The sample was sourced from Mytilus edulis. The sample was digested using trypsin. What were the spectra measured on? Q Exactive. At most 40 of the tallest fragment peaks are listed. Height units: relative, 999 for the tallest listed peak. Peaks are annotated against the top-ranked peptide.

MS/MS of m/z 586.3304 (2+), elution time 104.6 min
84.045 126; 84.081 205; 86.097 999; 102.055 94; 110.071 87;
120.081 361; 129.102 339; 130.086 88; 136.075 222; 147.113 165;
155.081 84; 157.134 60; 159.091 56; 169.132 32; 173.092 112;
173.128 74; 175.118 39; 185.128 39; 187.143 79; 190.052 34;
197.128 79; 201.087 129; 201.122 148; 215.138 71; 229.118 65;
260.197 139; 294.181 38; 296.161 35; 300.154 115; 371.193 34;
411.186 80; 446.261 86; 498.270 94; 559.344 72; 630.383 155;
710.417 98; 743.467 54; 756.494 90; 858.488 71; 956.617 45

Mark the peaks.
84.045 = imm E-H2O, 84.081 = imm K-NH3, 86.097 = imm L/I, 102.055 = a1, 129.102 = y1-H2O, 130.086 = y1-NH3, 147.113 = y1, 157.134 = internal AL-CO, 173.092 = a2, 185.128 = internal AL, 201.087 = b2, 201.122 = internal LD-CO, 229.118 = internal LD, 260.197 = y2, 296.161 = b3-H2O, 300.154 = internal ALD, 371.193 = internal AIAD, 411.186 = b4-H2O, 446.261 = y4, 559.344 = y5, 630.383 = y6, 743.467 = y7, 858.488 = y8

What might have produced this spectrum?
EALDLAIADIK, almost certain

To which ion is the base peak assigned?
Ion imm L/I is the peak at m/z 86.097: the immonium ion of leucine or isoleucine.

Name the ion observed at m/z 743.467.
m/z 743.467 is due to y7, that is, the last 7 residues (LAIADIK), charge 1+.

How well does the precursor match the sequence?
Compared with the calculated m/z (586.3321), the error amounts to -2.9 ppm.